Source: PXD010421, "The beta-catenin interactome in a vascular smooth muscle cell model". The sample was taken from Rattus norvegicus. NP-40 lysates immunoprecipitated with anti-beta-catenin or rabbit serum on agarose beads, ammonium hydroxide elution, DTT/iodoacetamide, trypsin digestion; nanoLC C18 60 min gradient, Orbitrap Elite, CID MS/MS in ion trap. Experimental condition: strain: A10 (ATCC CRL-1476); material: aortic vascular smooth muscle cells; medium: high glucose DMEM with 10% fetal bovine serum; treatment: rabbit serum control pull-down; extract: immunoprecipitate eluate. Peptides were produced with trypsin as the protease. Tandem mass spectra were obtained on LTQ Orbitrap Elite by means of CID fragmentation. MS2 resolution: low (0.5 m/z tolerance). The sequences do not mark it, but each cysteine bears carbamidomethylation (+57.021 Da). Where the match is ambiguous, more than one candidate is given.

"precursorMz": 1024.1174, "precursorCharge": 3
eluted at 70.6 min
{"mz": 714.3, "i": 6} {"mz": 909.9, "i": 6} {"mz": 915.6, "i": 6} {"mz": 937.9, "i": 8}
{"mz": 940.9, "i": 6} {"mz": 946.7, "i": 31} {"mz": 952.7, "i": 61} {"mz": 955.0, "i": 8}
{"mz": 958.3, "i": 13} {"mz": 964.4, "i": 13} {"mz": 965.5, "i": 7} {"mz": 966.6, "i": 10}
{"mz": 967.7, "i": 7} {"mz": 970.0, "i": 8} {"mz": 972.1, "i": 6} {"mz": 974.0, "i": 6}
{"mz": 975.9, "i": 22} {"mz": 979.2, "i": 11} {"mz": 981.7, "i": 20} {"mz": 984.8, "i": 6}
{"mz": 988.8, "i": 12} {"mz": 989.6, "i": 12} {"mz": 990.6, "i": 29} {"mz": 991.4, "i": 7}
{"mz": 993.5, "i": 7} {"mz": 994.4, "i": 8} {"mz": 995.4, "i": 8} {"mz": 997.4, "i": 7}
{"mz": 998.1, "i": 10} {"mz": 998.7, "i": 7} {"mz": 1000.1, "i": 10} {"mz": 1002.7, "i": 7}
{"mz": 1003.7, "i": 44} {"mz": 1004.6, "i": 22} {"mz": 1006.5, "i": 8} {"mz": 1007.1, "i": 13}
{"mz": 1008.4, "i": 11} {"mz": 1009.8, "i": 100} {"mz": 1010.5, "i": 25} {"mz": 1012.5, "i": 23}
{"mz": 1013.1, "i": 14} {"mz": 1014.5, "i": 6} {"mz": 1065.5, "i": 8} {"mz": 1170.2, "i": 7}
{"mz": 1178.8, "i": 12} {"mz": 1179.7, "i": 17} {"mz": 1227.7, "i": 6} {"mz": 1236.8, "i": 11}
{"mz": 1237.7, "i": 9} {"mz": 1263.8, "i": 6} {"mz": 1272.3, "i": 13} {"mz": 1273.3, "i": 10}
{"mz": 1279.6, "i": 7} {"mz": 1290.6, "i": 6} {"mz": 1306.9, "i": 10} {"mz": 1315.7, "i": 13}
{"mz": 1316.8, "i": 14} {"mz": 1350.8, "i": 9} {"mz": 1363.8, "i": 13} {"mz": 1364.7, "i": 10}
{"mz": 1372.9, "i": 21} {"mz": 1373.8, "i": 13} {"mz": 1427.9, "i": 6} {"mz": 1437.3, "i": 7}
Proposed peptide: unidentified
Observed mass: 3069.330 Da